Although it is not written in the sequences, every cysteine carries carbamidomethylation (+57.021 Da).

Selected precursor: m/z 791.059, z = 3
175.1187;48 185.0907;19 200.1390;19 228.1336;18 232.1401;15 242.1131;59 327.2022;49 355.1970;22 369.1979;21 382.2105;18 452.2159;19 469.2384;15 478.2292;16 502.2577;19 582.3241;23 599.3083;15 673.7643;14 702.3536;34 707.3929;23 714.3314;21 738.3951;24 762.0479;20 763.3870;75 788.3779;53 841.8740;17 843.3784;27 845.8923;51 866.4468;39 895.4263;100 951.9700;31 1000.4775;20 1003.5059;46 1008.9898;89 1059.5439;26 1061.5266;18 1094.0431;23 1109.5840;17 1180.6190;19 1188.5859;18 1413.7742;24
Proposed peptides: {"SPGINIVDGDGETIHQSNSFKR": "99%"}
Modified residues: none
Elemental formula: C100H159N31O36
Bonds covered: 13 of 21
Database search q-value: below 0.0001
Precursor neutral mass: 2370.155 Da
Stretches of unproven order: G9-D10, G11-I14, S17-K21
Marked peaks: y1 175.1187; y6 738.3951; y7 866.4468; y8 1003.5059; y8^2 502.2577; y12^2 702.3536; y14^2 788.3779; y15^2 845.8923; y16^2 895.4263; y17^2 951.9700; y18^2 1008.9898; y20^2 1094.0431; y21^3 762.0479; b2 185.0907; b3 242.1131; b4 355.1970; b5 469.2384; b6 582.3241; y18-NH3^2 1000.4775; b5-NH3 452.2159; a4 327.2022; internal IN-CO 200.1390; internal IN 228.1336; internal PGIN 382.2105

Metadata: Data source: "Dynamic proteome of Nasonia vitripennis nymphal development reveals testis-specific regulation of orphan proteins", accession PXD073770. The biological material was derived from Nasonia vitripennis. Proteolysis: trypsin. Acquired on Q Exactive HF.